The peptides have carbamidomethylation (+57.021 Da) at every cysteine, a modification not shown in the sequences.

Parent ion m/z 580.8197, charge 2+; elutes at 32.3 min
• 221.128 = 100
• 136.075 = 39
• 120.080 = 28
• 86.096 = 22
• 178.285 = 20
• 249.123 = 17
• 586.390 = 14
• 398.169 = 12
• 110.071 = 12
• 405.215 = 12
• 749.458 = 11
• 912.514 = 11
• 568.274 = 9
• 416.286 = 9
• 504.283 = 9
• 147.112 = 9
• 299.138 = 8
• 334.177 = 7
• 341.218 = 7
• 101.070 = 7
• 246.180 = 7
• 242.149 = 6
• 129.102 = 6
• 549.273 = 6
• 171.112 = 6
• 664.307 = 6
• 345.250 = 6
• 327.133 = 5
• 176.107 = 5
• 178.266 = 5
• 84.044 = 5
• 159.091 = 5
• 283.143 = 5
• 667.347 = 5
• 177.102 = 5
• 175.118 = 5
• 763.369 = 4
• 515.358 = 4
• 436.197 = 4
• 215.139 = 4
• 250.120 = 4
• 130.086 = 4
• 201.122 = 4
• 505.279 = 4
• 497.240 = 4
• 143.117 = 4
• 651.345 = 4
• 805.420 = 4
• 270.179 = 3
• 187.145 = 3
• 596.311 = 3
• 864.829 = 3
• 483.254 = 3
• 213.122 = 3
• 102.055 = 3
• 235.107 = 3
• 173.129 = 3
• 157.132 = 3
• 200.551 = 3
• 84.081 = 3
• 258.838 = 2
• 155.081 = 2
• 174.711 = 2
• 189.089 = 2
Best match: TFYYAVAVVK 0.99
Calculated monoisotopic mass: 1159.6277 Da; Error: -2.5 ppm; Share of listed intensity explained: 64%; Source protein: Serotransferrin (TF, P02787); Location: 112-121; Organism: Homo sapiens; Order not fixed by the main ion series: T1-F2
Peak identities:
imm K-NH3	84.081
imm F	120.080
y1-H2O	129.102
y1-NH3	130.086
imm Y	136.075
int AV-CO	143.117
y1	147.112
int AV	171.112
a2	221.128
int YA	235.107
int AVA	242.149
y2	246.180
b2	249.123
int VAV	270.179
int YY-CO	299.138
int YY	327.133
int YAV	334.177
int AVAV	341.218
y3	345.250
int YYA	398.169
int YAVA	405.215
y4	416.286
int YYAV	497.240
y5	515.358
y6	586.390
y7	749.458
y8	912.514

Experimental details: Source organism: Homo sapiens. Conditioned media from leader and follower cultures; label-free LC-MS/MS proteomics on Orbitrap Fusion Lumos, searched against human UniProtKB/Swiss-Prot. The peptides result from digestion with trypsin. These are HCD spectra acquired on Thermo Orbitrap Fusion Lumos Tribrid.